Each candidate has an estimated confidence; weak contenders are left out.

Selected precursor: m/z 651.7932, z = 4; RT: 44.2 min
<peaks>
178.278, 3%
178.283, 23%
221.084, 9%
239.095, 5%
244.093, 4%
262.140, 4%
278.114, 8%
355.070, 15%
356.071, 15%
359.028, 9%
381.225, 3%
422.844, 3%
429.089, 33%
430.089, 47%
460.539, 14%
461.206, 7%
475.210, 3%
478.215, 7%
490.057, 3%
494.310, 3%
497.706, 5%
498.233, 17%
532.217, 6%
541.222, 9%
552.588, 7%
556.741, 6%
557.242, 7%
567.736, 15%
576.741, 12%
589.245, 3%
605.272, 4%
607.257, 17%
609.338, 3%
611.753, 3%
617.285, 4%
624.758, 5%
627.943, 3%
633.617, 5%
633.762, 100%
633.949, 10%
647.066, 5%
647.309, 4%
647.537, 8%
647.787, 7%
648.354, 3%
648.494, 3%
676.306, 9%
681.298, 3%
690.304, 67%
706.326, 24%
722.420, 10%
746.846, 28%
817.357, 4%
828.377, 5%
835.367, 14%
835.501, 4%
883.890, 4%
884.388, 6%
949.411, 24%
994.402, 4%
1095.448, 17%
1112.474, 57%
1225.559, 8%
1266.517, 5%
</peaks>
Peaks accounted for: 262.140 y2 +DK, 478.215 y4 +TD, 607.257 y5 +E, 706.326 y6 +V, 835.367 y7 +E, 949.411 y8 +N, 475.210 y8++, 1112.474 y9 +Y, 556.741 y9++, 1225.559 y10 +I, 994.402 b8, 497.706 b8++, 541.222 b9++ +S, 576.741 b10++ +A, 1266.517 b11 +N, 633.762 b11++, 422.844 b11+++, 690.304 b12++ +I, 460.539 b12+++, 746.846 b13++ +I, 498.233 b13+++, 828.377 b14++ +Y, 552.588 b14+++, 633.617 b16+++ +NE, 589.245 y5-H2O, 817.357 y7-H2O, 1095.448 y9-NH3, 532.217 b9-H2O++, 567.736 b10-H2O++, 624.758 b11-H2O++, 681.298 b12-H2O++, 647.537 p-NH3++++, 244.093 NE internal, 278.114 YN internal, 557.242 y9++ isotope, 633.949 b16+++ isotope, 647.787 p-NH3++++ isotope
Match: HDHM[+15.9949]INTESANIIYNEVETDDK
P(correct): 99%
Theoretical neutral mass: 2603.1446 Da
Precursor error: -0.3 ppm
Cleavages seen: 12 of 21
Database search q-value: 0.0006
From protein: Carboxylesterase (est, O32232)
Residues: 191-212
Organism: Bacillus subtilis
Order not fixed by the main ion series: H1-E8, T19-D20, D21-K22

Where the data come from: Sample: Bacillus subtilis subsp. subtilis str. 168. Cells crosslinked in suspension with DSSO, lysed; soluble proteome fractionated by protein SEC into pools; tryptic digestion; crosslinked peptides enriched by SCX and separated by peptide SEC; Orbitrap Fusion Lumos or Q Exactive HF LC-MS/MS. Conditions of this sample: strain: 168; material: cells, soluble proteome; treatment: in-cell crosslinking with DSSO; extract: crosslinked peptides enriched by cation exchange and size exclusion chromatography. The protein sample was treated with trypsin for digestion. The instrument in this experiment was Orbitrap Fusion Lumos.